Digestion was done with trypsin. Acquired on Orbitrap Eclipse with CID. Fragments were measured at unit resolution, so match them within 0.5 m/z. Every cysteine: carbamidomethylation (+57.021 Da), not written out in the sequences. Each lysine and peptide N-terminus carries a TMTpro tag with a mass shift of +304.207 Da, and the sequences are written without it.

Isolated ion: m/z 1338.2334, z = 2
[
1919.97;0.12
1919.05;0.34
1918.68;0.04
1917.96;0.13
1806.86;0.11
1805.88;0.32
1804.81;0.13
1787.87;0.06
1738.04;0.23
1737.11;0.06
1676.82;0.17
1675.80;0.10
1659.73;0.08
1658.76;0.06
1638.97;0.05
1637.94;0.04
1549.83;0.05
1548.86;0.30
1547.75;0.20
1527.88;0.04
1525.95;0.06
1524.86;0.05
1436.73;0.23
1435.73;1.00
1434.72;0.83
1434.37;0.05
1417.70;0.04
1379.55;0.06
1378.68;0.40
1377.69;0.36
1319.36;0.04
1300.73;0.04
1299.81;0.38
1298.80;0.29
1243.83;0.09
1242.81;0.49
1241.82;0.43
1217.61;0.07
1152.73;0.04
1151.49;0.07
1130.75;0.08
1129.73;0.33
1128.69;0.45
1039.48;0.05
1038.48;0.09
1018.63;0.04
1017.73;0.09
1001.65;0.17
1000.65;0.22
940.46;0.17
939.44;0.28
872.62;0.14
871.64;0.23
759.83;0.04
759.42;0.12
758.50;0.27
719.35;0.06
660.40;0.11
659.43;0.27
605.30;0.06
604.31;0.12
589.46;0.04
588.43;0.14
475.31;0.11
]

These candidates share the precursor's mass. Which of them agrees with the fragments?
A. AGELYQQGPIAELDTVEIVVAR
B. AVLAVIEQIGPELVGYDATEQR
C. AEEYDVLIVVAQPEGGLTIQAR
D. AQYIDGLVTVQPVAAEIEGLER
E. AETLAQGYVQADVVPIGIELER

Select B (AVLAVIEQIGPELVGYDATEQR). Count the b and y ions that match: 5 for A, 23 for B, 5 for C, 0 for D and 3 for E.

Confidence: near certain
Ions assigned: 604.31 y(5)+, 719.35 y(6)+, 939.44 y(8)+, 1038.48 y(9)+, 1151.49 y(10)+, 1377.69 y(12)+, 1434.72 y(13)+, 1547.75 y(14)+, 1675.80 y(15)+, 1804.81 y(16)+, 1917.96 y(17)+, 475.31 b(2)+, 588.43 b(3)+, 659.43 b(4)+, 758.50 b(5)+, 871.64 b(6)+, 1000.65 b(7)+, 1128.69 b(8)+, 1241.82 b(9)+, 1298.80 b(10)+, 1524.86 b(12)+, 1637.94 b(13)+, 1737.11 b(14)+, 1417.70 y(13)-NH3+, 1658.76 y(15)-NH3+, 1787.87 y(16)-NH3+, 589.46 b(3)+ isotope, 660.40 b(4)+ isotope, 759.42 b(5)+ isotope, 872.62 b(6)+ isotope, 940.46 y(8)+ isotope, 1001.65 b(7)+ isotope, 1039.48 y(9)+ isotope, 1129.73 b(8)+ isotope, 1638.97 b(13)+ isotope